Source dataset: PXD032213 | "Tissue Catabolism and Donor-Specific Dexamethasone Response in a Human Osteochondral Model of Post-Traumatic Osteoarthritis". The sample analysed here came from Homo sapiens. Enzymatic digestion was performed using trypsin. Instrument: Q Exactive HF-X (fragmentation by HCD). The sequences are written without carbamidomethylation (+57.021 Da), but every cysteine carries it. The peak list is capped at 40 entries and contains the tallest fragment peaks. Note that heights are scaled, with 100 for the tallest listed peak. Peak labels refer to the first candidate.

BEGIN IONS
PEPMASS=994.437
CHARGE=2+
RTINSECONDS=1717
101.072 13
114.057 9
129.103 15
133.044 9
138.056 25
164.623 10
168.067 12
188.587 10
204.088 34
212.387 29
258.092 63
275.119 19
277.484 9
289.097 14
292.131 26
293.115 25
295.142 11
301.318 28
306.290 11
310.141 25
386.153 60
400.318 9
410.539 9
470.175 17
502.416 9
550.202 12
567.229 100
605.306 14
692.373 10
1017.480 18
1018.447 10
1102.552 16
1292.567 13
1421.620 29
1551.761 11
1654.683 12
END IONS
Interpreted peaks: 310.141 (y2); 470.175 (y3); 567.229 (y4); 605.306 (b5); 1017.480 (b9); 1292.567 (b11); 1421.620 (b12); 292.131 (y2-H2O); 293.115 (y2-NH3); 550.202 (y4-NH3); 386.153 (int PCQ); 101.072 (imm Q); 133.044 (imm C(cam))
Candidate: KFQNSPAEDFQEPCQY (confidence 90%)
Modified residues: only the fixed ones
Monoisotopic mass: 1986.8418 Da
Share of listed intensity explained: 49%
Bond coverage: 6 of 15
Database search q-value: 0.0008
From protein: Interleukin-6 receptor subunit alpha (IL6R, P08887)
Taxon: Homo sapiens
Neutral mass: 1986.859 Da
Order not fixed by the main ion series: K1-S5, P6-D9, F10-Q11, Q15-Y16